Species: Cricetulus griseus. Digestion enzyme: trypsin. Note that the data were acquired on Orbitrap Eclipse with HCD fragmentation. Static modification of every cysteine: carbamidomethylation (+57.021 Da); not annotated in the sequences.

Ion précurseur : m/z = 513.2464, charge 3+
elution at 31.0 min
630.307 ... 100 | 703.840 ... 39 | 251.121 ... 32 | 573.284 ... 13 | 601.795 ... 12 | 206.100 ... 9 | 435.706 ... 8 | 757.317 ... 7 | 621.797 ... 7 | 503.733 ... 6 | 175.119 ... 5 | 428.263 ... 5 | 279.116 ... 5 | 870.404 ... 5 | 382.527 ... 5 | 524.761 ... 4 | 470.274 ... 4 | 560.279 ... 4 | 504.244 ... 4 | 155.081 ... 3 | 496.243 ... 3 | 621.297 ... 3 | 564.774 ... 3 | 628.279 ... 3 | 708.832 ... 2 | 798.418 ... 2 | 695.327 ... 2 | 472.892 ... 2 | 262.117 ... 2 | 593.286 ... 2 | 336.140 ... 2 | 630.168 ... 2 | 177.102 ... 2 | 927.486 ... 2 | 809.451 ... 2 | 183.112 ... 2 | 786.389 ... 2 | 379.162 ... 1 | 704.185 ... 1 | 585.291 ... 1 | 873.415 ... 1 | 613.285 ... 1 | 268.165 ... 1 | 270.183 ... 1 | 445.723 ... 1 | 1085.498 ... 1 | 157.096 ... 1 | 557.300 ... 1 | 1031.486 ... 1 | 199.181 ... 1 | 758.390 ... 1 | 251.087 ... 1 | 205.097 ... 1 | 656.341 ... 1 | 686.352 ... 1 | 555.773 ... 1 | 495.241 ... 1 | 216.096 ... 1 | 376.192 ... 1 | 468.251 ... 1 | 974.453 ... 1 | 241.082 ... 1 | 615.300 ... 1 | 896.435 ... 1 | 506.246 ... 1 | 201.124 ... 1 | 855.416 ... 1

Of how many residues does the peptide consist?
A total of 15 residues.

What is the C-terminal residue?
Arginine (R).

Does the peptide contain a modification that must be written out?
No modifications to list.

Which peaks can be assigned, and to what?
175.119 [y1 +R]; 376.192 [y3 +SN]; 560.279 [y5 +PS]; 445.723 [y8 2+ +SSR]; 496.243 [y9 2+ +T]; 524.761 [y10 2+ +G]; 573.284 [y11 2+ +P]; 601.795 [y12 2+ +G]; 630.307 [y13 2+ +G]; 703.840 [y14 2+ +F]; 279.116 [b2 +MF]; 336.140 [b3 +G]; 786.389 [y7-NH3]; 873.415 [y8-NH3]; 974.453 [y9-NH3]; 1031.486 [y10-NH3]; 564.774 [y11-NH3 2+]; 593.286 [y12-NH3 2+]; 621.297 [y13-H2O 2+]; 621.797 [y13-NH3 2+]; 695.327 [y14-NH3 2+]; 251.121 [a2]; 155.081 [GP internal]; 177.102 [FG-CO internal]; 205.097 [FG internal]; 262.117 [FGG internal]

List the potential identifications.
MFGGPGTSSRPSSNR (confidence 90%)

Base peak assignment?
mz=630.307; ion=y13 2+; description=the last 13 residues (GGPGTSSRPSSNR), charge 2+

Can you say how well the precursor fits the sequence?
With a calculated m/z of 513.2441, the error comes to +4.6 ppm.